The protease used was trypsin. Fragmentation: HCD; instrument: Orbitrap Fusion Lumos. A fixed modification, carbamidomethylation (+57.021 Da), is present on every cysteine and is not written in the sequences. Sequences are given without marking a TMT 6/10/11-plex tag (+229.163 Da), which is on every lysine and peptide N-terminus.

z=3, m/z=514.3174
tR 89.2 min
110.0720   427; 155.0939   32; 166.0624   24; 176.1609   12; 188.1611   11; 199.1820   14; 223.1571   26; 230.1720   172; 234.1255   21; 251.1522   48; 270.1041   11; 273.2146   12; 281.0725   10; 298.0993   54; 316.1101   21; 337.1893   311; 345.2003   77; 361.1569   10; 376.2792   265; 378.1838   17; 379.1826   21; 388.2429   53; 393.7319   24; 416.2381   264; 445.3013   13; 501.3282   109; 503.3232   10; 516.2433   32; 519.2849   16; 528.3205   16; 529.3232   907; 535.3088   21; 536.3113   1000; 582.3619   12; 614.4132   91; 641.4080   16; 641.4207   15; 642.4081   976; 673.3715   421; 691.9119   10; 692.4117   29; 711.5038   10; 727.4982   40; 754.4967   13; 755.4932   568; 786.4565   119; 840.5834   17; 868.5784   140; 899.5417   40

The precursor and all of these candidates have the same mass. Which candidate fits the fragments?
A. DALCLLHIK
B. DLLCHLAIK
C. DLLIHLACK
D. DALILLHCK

Option D, DALILLHCK. Matched b and y ions by option: 4 for A, 2 for B, 4 for C and 14 for D.

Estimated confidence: 0.99
Assigned peaks:
ion	m/z
y2	536.31
b4	642.41
b3	529.32
b5	755.49
immonium H	110.07
y3	673.37
y3++	337.19
y1	376.28
b2	416.24
intact tag	230.17
b6	868.58
y4	786.46
a3	501.33
a4	614.41
b1	345.20
int HC	298.10
a2	388.24
int LH	251.15
a5	727.50
y5	899.54
int LH-CO	223.16
y4++	393.73
a6	840.58
y2-NH3	519.28
int HC-CO	270.10
b7++	503.32